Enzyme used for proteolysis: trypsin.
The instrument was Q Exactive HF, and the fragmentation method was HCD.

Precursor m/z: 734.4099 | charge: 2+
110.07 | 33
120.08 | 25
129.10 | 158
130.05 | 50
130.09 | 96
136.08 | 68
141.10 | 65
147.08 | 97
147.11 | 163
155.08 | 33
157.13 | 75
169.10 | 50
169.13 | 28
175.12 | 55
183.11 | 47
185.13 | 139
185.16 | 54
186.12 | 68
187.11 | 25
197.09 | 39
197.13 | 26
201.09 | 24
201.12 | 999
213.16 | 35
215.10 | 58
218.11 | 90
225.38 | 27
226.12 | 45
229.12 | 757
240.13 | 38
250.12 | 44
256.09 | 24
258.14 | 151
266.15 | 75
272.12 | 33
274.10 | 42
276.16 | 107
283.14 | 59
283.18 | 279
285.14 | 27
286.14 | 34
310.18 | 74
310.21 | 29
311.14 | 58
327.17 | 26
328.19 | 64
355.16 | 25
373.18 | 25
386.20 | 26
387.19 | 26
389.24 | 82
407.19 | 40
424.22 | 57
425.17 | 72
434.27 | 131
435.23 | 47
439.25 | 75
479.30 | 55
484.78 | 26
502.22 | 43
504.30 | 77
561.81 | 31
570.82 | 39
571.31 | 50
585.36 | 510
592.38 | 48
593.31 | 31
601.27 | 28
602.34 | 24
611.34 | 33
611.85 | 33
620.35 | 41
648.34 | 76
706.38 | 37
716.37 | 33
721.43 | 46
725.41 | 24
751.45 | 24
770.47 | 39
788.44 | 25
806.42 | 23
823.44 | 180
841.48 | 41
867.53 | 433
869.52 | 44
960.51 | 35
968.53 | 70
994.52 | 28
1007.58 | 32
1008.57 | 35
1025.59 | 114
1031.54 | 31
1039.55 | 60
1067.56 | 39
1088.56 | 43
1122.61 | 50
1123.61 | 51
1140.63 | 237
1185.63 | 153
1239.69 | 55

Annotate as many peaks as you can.
- 129.10: y1-H2O
- 130.09: y1-NH3
- 147.11: y1
- 169.13: PV-CO internal
- 185.16: LV-CO internal
- 187.11: VD-CO internal
- 197.13: PV internal
- 201.12: a2
- 213.16: LV internal
- 215.10: VD internal
- 229.12: b2
- 256.09: DGT-H2O internal
- 258.14: y2-H2O
- 272.12: VDG internal
- 274.10: DGT internal
- 276.16: y2
- 283.18: PK(+57.02) internal
- 310.18: b3-H2O
- 310.21: PVL internal
- 328.19: b3
- 389.24: y3
- 434.27: y7++
- 439.25: PVLE internal
- 479.30: PK(+57.02)PV internal
- 504.30: y9-H2O++
- 561.81: y10-H2O++
- 570.82: y10++
- 585.36: y5
- 592.38: PK(+57.02)PVL internal
- 611.34: y11-H2O++
- 611.85: y11-H2O++ M+1
- 620.35: y11++
- 721.43: PK(+57.02)PVLE internal
- 725.41: precursor-H2O++
- 770.47: y6
- 867.53: y7
- 1007.58: y9-H2O
- 1008.57: y9-NH3
- 1025.59: y9
- 1122.61: y10-H2O
- 1123.61: y10-H2O M+1
- 1140.63: y10
- 1239.69: y11

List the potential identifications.
DLVDGTPK(+57.02)PVLEK (90%)

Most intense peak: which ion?
At m/z 201.12 the ion is a2, which denotes the first 2 residues (DL), charge 1+, minus CO.